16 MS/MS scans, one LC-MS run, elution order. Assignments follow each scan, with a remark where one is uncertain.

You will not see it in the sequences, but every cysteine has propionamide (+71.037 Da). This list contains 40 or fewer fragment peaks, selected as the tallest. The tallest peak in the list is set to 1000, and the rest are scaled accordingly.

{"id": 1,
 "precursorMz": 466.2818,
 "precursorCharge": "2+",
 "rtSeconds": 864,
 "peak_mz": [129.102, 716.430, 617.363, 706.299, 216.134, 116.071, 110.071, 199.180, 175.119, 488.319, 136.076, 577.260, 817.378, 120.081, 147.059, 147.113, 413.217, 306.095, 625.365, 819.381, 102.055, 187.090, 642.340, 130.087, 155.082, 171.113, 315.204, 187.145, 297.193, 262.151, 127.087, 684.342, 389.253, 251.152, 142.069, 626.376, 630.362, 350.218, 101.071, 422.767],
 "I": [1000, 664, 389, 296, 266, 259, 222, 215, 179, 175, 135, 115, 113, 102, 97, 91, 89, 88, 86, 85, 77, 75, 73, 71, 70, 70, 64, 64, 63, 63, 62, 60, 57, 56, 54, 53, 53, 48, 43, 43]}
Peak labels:
175.119: y1
389.253: y3
488.319: y4
617.363: y5
716.430: y6
422.767: y7^2
216.134: b2
315.204: b3
297.193: b3-18
102.055: imm(E)
First choice: SKVEVTLR
Confidence: 99%
Calculated monoisotopic mass: 930.5498 Da | Precursor error: -0.8 ppm | Share of listed intensity explained: 34% | Protein match: H-2 class I histocompatibility antigen, D-K alpha chain (H2-D1, P14426) | Residues: 219-226 | Protein's organism: Mus musculus

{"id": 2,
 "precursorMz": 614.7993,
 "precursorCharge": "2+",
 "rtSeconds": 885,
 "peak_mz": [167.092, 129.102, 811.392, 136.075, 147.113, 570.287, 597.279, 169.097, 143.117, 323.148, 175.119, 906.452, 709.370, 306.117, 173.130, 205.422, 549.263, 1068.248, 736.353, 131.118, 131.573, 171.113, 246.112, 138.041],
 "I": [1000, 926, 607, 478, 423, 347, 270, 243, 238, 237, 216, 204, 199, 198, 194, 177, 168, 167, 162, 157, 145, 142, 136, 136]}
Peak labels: no ion series assigned
First choice: no peptide assigned

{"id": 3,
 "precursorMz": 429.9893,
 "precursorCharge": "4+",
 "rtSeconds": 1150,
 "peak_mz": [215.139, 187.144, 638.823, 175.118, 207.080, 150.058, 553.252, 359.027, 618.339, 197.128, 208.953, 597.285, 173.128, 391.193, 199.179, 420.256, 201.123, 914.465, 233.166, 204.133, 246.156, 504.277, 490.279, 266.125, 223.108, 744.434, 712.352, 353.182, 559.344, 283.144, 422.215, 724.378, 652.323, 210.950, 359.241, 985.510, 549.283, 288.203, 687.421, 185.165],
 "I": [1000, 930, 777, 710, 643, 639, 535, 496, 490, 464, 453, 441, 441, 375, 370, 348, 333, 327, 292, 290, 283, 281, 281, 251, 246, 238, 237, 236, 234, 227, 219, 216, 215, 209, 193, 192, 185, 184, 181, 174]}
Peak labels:
175.118: y1
391.193: y3
504.277: y4
914.465: y8
985.510: y9
638.823: y12^2
215.139: b2
197.128: b2-18
187.144: a2
266.125: GHA internal
First choice: LTLLPGHAHSSVLSER
Confidence: 90%
Calculated monoisotopic mass: 1715.9319 Da | Precursor error: -2.2 ppm | Share of listed intensity explained: 36% | Protein match: Uracil phosphoribosyltransferase homolog (Uprt, B1AVZ0) | Residues: 49-64 | Protein's organism: Mus musculus

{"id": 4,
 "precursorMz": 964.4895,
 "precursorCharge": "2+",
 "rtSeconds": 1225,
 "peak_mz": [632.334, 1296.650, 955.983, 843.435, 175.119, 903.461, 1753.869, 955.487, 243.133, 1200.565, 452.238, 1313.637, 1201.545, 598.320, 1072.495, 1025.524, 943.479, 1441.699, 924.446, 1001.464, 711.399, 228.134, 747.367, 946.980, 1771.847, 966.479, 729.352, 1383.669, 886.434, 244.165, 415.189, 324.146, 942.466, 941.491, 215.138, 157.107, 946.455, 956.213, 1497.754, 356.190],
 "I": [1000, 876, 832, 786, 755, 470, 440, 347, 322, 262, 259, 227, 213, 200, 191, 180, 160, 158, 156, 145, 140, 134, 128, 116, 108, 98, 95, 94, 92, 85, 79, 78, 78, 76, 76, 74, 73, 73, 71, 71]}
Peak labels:
175.119: y1
632.334: y5
747.367: y6
903.461: y7
843.435: y14^2
243.133: b2
598.320: b5
711.399: b6
1025.524: b9
1296.650: b11
1753.869: b15
157.107: y1-18
415.189: y3-17
729.352: y6-18
886.434: y7-17
1001.464: y8-17
1072.495: y9-17
1200.565: y10-17
1313.637: y11-17
1441.699: y12-17
215.138: a2
955.487: prec-18^2
955.983: prec-17^2
228.134: VQ internal
356.190: VQQ internal
First choice: LEVQQLQADRDSLQER
Confidence: 90%
Calculated monoisotopic mass: 1926.9759 Da | Precursor error: -5.9 ppm | Share of listed intensity explained: 82% | Protein match: Nestin (Nes, Q6P5H2) | Residues: 224-239 | Protein's organism: Mus musculus

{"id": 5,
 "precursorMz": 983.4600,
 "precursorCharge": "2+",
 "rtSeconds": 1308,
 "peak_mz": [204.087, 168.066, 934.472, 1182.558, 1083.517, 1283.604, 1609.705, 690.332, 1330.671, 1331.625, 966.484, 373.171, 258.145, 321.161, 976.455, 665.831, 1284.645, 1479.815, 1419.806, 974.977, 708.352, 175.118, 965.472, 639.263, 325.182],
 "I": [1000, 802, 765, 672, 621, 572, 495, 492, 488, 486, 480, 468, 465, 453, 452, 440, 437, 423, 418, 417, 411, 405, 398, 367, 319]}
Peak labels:
321.161: y2
1083.517: y10
1182.558: y11
1283.604: y12
258.145: b2
373.171: b3
First choice: KEDFYTVETITSGSSCK
Confidence: 90%
Calculated monoisotopic mass: 1964.9037 Da | Precursor error: +0.9 ppm | Share of listed intensity explained: 26% | Protein match: Olfactomedin-like protein 2B (Olfml2b, Q3V1G4) | Residues: 99-115 | Protein's organism: Mus musculus

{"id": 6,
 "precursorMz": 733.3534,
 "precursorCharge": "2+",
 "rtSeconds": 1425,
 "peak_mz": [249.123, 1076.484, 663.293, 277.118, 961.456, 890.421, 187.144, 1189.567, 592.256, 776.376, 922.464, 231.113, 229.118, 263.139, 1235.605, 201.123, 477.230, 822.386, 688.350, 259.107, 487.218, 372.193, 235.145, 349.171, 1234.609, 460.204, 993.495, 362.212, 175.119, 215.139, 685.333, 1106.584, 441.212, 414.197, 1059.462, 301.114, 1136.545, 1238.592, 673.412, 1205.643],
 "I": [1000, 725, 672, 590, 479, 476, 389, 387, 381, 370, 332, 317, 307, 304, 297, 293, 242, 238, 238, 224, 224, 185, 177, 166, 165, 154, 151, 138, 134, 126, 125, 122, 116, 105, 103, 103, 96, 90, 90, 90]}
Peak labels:
175.119: y1
685.333: y5
822.386: y6
1136.545: y9
229.118: b2
201.123: a2
First choice: DITSNIHFEAYR
Confidence: 90%
Calculated monoisotopic mass: 1464.6997 Da | Precursor error: -5.1 ppm | Share of listed intensity explained: 11% | Protein match: Septin-9 (Septin9, Q80UG5) | Residues: 548-559 | Protein's organism: Mus musculus

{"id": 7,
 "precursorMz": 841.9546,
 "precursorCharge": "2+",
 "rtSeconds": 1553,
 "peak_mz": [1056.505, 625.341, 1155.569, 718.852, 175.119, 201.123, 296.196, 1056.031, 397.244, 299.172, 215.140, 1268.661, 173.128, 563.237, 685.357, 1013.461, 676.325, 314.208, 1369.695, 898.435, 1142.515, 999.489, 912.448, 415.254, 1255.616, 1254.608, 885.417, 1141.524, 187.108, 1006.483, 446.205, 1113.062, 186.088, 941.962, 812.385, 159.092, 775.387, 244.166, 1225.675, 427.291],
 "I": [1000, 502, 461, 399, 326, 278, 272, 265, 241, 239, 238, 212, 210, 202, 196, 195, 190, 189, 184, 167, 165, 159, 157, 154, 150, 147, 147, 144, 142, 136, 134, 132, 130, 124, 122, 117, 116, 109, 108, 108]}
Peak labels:
175.119: y1
563.237: y5
676.325: y6
775.387: y7
912.448: y8
999.489: y9
1056.505: y10
1155.569: y11
1268.661: y12
1369.695: y13
685.357: y13^2
201.123: b2
314.208: b3
415.254: b4
296.196: b3-18
397.244: b4-18
173.128: a2
215.140: IT internal
427.291: ITLV internal
First choice: LSITLVGSHVLGSEDR
Confidence: 99%
Calculated monoisotopic mass: 1681.8999 Da | Precursor error: -3.1 ppm | Share of listed intensity explained: 56% | Protein match: Protein prune homolog 2 (Prune2, Q52KR3) | Residues: 103-118 | Protein's organism: Mus musculus

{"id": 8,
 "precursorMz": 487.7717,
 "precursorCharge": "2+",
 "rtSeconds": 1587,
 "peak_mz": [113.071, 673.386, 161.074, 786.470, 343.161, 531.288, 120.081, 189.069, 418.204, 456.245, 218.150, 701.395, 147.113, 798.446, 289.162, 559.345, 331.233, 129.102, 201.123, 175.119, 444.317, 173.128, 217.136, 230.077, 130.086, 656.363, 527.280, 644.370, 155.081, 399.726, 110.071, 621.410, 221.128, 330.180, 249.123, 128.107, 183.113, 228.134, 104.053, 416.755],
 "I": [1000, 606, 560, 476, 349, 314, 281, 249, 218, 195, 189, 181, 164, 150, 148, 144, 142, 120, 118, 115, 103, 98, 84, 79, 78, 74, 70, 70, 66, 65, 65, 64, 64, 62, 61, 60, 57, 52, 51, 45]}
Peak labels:
147.113: y1
218.150: y2
331.233: y3
444.317: y4
559.345: y5
673.386: y6
786.470: y7
189.069: b2
129.102: y1-18
130.086: y1-17
201.123: y2-17
656.363: y6-17
161.074: a2
228.134: IN internal
230.077: ND internal
343.161: IND internal
456.245: INDL internal
104.053: imm(M)
First choice: GMINDLLAK
Confidence: 99%
Calculated monoisotopic mass: 973.5267 Da | Precursor error: +2.2 ppm | Share of listed intensity explained: 53% | Protein match: Plasminogen activator inhibitor 1 (Serpine1, P22777) | Residues: 169-177 | Protein's organism: Mus musculus

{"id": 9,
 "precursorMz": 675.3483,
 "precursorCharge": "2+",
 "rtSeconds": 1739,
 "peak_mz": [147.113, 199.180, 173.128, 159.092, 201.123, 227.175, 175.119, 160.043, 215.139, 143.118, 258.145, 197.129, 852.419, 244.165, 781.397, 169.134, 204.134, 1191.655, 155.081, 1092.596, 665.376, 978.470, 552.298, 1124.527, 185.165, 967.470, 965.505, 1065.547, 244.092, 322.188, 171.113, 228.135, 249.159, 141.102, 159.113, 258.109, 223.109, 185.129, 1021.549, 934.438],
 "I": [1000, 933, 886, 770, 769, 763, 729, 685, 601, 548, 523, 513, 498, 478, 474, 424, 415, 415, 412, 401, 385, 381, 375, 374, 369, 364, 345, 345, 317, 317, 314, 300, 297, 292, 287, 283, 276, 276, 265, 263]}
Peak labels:
147.113: y1
552.298: y4
665.376: y5
1021.549: y8
1092.596: y9
258.109: b3
First choice: GAEADQIIEYLK
Confidence: 75%
Alternative assignments: another sequence or form 25%

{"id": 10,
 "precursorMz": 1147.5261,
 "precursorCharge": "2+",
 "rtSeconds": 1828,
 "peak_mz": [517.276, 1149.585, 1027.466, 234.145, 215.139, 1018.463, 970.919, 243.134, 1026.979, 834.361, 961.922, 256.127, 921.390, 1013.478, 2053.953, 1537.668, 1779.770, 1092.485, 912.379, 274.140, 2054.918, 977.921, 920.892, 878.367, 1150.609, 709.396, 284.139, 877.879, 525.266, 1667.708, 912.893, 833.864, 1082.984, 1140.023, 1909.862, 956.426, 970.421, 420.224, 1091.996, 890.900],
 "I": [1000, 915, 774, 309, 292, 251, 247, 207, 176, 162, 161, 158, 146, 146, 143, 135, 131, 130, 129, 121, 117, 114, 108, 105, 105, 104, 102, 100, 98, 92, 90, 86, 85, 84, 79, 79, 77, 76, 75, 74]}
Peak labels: no ion series assigned
First choice: unknown

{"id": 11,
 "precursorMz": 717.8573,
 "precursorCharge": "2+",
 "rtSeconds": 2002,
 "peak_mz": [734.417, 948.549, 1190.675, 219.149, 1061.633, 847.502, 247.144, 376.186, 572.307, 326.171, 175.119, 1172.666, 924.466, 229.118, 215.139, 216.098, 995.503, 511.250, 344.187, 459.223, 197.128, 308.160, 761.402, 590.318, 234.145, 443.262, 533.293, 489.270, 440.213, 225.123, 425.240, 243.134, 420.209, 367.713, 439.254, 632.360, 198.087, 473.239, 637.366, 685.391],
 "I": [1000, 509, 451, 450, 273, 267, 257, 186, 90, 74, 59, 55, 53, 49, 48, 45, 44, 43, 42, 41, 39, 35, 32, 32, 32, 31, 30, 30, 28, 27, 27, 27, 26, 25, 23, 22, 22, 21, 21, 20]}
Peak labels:
234.145: y2
420.209: y4
533.293: y5
632.360: y6
761.402: y7
924.466: y8
995.503: y9
225.123: b2
440.213: b4
511.250: b5
197.128: a2
First choice: [Gln->pyro-Glu]-QISQAYEVLADSK
Confidence: 90%
Calculated monoisotopic mass: 1433.7038 Da | Precursor error: -2.6 ppm | Share of listed intensity explained: 8% | Protein match: DnaJ homolog subfamily A member 1 (Dnaja1, P63037) | Residues: 47-59 | Protein's organism: Mus musculus

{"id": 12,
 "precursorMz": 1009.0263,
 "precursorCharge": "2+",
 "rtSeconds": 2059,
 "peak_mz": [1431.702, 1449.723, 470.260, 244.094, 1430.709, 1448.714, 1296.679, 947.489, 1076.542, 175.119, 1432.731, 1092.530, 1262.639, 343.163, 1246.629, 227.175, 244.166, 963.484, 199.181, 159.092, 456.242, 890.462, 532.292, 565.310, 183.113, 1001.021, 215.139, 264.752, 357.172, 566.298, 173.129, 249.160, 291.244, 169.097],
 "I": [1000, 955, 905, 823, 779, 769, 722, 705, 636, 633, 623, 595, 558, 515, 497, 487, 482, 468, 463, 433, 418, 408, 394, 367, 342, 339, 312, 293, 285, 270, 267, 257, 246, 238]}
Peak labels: no ion series assigned
First choice: unassigned

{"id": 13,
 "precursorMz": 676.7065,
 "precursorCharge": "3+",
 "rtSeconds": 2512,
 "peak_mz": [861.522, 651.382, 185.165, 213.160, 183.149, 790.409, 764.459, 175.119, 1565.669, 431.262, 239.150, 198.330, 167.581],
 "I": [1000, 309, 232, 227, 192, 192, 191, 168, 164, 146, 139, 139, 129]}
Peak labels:
175.119: y1
651.382: y5
764.459: y6
861.522: y7
431.262: y7^2
213.160: b2
790.409: b7
185.165: a2
First choice: VLTEEAFIYTPLLSYLR
Confidence: 90%
Calculated monoisotopic mass: 2027.0979 Da | Precursor error: -0.1 ppm | Share of listed intensity explained: 76% | Protein match: Leucine-rich repeat-containing protein 17 (Lrrc17, Q9CXD9) | Residues: 145-161 | Protein's organism: Mus musculus

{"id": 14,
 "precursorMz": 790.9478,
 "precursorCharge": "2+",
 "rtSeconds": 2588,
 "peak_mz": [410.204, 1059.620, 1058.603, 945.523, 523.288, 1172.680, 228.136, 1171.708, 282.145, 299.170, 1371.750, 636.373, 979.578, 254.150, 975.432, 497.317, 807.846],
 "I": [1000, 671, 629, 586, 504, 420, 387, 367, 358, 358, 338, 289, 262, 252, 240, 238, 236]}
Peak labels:
945.523: y8
1058.603: y9
282.145: b3
410.204: b4
523.288: b5
636.373: b6
254.150: a3
228.136: VQ internal
299.170: AVQ internal
First choice: [Gln->pyro-Glu]-QAVQILEELADKLK
Confidence: 90%
Calculated monoisotopic mass: 1579.8821 Da | Precursor error: -0.7 ppm | Share of listed intensity explained: 61% | Protein match: Endophilin-A2 (Sh3gl1, Q62419) | Residues: 228-241 | Protein's organism: Mus musculus

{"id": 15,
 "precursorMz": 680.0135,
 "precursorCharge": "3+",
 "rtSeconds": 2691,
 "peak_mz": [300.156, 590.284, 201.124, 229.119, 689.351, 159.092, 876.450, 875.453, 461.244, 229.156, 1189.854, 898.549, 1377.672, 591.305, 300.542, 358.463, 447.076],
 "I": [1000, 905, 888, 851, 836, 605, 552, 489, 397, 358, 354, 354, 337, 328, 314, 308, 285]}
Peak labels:
461.244: y4
590.284: y5
689.351: y6
875.453: y7
1377.672: y11
229.119: b2
300.156: b3
201.124: a2
159.092: imm(W)
First choice: DLALFTPYEIWVEATNR
Confidence: 90%
Calculated monoisotopic mass: 2037.0207 Da | Precursor error: -1.0 ppm | Share of listed intensity explained: 69% | Protein match: Cytokine receptor-like factor 1 (Crlf1, Q9JM58) | Residues: 203-219 | Protein's organism: Mus musculus

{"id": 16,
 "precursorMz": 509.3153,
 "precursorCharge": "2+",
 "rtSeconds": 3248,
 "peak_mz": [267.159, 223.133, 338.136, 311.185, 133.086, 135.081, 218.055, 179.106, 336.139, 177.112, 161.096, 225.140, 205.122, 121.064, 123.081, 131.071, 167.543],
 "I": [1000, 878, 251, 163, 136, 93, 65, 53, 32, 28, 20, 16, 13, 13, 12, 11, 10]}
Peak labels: no ion series assigned
First choice: unidentified

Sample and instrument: Species of origin: Mus musculus. Exosome pellets from ultracentrifugation, lysed, 50 µg run on SDS-PAGE, lanes cut into 10 slices, reduced, alkylated, in-gel trypsin digest, C18 tip desalting; nanoLC on PepMap C18 25 cm column, 60 min gradient, Orbitrap Exploris 240. The digestion used trypsin. MS2 spectra: HCD, acquired on Orbitrap Exploris 240.